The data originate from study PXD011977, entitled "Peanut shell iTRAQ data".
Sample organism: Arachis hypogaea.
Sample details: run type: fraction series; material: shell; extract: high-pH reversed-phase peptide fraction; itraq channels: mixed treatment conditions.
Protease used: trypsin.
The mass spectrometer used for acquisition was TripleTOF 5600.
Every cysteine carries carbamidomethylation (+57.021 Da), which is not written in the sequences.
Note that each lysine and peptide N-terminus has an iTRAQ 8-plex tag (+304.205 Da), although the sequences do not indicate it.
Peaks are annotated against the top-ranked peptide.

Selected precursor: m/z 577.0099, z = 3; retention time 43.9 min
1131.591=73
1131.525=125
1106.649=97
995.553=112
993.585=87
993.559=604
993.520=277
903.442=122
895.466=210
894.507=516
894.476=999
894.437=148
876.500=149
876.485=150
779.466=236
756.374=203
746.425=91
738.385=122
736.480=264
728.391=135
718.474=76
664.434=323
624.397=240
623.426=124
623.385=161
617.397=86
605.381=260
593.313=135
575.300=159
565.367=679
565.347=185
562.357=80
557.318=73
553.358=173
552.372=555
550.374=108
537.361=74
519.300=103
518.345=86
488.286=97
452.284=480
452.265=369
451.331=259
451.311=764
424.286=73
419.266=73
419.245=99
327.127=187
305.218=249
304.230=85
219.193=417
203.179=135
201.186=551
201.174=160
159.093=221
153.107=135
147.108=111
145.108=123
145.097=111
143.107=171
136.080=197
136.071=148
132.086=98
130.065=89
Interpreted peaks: 451.311 = y1 +K; 552.372 = y2 +T; 736.480 = y4 +LA; 452.284 = b1 +F; 565.367 = b2 +L; 664.434 = b3 +V; 779.466 = b4 +D; 894.476 = b5 +D; 993.559 = b6 +V; 1106.649 = b7 +L; 605.381 = y3-18; 718.474 = y4-18; 876.485 = b5-18; 424.286 = a1; 537.361 = a2
Matches: {"FLVDDVLATK": 0.99}
PTMs: only the fixed ones | Theoretical neutral mass: 1728.0283 Da | Precursor mass error: -11.8 ppm | Explained intensity: 41% | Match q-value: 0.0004 | Precursor neutral mass: 1728.008 Da